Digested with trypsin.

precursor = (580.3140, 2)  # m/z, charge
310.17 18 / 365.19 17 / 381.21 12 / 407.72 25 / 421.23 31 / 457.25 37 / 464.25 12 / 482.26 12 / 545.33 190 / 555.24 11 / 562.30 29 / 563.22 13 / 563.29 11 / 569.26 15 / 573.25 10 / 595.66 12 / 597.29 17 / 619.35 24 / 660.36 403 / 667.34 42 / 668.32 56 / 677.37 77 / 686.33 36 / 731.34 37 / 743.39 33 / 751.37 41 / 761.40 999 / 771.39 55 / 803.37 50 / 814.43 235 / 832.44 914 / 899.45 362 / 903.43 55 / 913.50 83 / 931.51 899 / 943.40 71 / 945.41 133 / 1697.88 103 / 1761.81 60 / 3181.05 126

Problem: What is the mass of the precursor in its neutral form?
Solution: Subtract 1.00728 from the m/z and multiply the result by 2: 1158.613 Da.

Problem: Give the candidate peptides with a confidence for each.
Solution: EVVATDGEIVK - very strong

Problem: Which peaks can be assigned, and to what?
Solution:
| m/z | ion |
|---|---|
| 545.33 | y_5 |
| 660.36 | y_6 +D |
| 761.40 | y_7 +T |
| 832.44 | y_8 +A |
| 931.51 | y_9 +V |
| 743.39 | y_7-H2O |
| 814.43 | y_8-H2O |
| 407.72 | y_8-H2O(2+) |
| 913.50 | y_9-H2O |
| 457.25 | y_9-H2O(2+) |
| 310.17 | b_3-H2O |
| 482.26 | b_5-H2O |
| 597.29 | b_6-H2O |

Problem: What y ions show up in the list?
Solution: y5, y6, y7, y8 and y9.